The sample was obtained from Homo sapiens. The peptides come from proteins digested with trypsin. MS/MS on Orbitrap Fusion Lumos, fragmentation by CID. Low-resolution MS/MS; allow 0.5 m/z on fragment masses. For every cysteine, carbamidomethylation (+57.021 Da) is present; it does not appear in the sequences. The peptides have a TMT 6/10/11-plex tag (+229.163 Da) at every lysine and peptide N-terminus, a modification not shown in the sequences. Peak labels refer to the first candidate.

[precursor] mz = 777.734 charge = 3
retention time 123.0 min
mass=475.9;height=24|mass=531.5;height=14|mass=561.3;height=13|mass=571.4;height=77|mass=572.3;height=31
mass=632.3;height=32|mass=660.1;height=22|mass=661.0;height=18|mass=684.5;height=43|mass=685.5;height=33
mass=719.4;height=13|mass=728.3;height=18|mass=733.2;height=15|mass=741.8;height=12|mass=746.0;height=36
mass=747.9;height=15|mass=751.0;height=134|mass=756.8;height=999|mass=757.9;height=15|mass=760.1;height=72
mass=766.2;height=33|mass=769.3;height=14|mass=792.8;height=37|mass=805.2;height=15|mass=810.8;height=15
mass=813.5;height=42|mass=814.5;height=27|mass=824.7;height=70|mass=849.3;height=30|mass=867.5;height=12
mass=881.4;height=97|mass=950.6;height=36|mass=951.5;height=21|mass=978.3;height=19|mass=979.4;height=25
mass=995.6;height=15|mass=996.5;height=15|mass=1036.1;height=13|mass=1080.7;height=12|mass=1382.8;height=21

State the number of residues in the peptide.
The peptide has 18 residues.

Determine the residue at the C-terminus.
R, arginine.

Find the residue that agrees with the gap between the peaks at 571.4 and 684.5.
The residue mass of leucine or isoleucine (L/I) is 113.1, which matches the gap of 113.1.

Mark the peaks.
571.4  y5
684.5  y6
813.5  y7
950.6  y8
475.9  y8 2+
632.3  b4
760.1  b11 2+
824.7  b12 2+
881.4  b13 2+
660.1  y11-H2O 2+
751.0  b11-H2O 2+
572.3  y5 M+1
814.5  y7 M+1
951.5  y8 M+1

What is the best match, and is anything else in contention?
M[Oxidation]ALAFSEQEEHELPVLSR
Est. probability: 0.99